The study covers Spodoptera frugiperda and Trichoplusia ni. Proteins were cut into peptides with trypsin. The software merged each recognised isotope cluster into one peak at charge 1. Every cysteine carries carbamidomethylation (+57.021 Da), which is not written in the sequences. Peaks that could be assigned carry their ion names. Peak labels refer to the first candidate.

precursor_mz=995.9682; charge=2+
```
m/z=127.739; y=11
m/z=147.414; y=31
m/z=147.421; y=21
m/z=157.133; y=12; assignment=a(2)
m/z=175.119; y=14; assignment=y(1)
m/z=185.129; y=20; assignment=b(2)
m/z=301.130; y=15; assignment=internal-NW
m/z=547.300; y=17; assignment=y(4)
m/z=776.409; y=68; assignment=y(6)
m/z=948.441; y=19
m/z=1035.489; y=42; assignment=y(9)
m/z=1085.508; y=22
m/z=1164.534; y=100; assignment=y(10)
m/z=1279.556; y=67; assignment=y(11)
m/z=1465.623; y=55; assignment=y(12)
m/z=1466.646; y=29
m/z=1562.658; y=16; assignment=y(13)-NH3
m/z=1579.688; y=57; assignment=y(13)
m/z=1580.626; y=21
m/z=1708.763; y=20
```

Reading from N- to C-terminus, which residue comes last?
Arginine, R.

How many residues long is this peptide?
18 residues in total.

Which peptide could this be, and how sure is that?
#1 AIVGANWDESGDTQIQMR	99%

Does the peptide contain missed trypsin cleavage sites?
No missed cleavages.

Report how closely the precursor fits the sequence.
Computed m/z 995.9680, giving +0.2 ppm error.

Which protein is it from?
Uncharacterized protein LOC113507617 (LOC113507617, A0A7E5X1D7, Trichoplusia ni), residues 1045 to 1062.

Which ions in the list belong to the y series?
y1, y4, y6, y9, y10, y11, y12 and y13.